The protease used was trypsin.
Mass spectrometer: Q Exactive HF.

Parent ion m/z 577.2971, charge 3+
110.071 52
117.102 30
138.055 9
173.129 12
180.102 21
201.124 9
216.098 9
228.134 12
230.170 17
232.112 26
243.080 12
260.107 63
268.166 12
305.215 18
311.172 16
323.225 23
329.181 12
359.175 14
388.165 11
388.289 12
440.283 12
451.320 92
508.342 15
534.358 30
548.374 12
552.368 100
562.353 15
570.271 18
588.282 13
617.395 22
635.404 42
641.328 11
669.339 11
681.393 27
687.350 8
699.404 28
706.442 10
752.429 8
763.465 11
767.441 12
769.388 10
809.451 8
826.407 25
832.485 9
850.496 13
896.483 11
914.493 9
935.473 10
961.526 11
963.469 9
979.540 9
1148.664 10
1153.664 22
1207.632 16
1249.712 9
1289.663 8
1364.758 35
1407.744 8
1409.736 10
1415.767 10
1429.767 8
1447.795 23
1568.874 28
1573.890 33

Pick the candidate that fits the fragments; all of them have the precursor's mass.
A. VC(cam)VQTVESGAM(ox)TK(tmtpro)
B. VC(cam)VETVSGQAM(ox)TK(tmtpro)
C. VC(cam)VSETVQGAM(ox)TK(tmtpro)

The answer is VC(cam)VQTVESGAM(ox)TK(tmtpro), option A.

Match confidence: confident
Fragment assignments: internal-SGA 216.098, a2 232.112, b2 260.107, cleaved tag 305.215, internal-VQT-H2O 311.172, internal-VQT 329.181, b3 359.175, internal-C(cam)VQ 388.165, y1 451.320, y2-H2O 534.358, y2 552.368, b5-H2O 570.271, b5 588.282, y3-CH4SO 635.404, b6-H2O 669.339, y3-H2O 681.393, b6 687.350, y3 699.404, y4-CH4SO 706.442, y4-H2O 752.429, y5-CH4SO 763.465, y5-H2O 809.451, y6-CH4SO 850.496, y6-H2O 896.483, y6 914.493, y7-CH4SO 979.540